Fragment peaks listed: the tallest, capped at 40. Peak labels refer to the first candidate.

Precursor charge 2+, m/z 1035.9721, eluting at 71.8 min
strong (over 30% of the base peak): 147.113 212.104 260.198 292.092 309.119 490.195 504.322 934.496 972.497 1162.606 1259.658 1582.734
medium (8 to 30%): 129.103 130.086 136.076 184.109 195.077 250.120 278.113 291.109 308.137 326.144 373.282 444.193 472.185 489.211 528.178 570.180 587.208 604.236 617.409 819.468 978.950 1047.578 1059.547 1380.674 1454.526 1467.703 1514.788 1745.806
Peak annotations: y1 at 147.113 | y2 at 260.198 | y3 at 373.282 | y4 at 504.322 | y5 at 617.409 | y7 at 819.468 | y8 at 934.496 | y9 at 1047.578 | y10 at 1162.606 | y11 at 1380.674 | y12 at 1467.703 | y13 at 1582.734 | y14 at 1745.806 | y16 2+ at 978.950 | b2 at 212.104 | b3 at 326.144 | b4 at 489.211 | b5 at 604.236 | b12 at 1454.526 | y1-H2O at 129.103 | y1-NH3 at 130.086 | b2-NH3 at 195.077 | b3-H2O at 308.137 | b3-NH3 at 309.119 | b4-NH3 at 472.185 | b5-NH3 at 587.208 | a2 at 184.109 | internal-NY-CO at 250.120 | internal-NY at 278.113 | internal-PNYD at 490.195 | Imm-Y at 136.076
Match: NPNYDSW(diox)DLDSDIMLIK, probability 90%
Mods: dioxidation on W7; Formula: C90H135N21O33S; Intensity explained: 80%; Bonds covered: 15 of 16; Measured neutral mass: 2069.930 Da

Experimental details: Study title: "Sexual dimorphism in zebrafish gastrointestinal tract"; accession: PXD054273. The sample was sourced from Danio rerio. Sample details: material: gastrointestinal tract. Proteins were digested with trypsin. The spectra come from Q Exactive HF, and fragmentation was by HCD.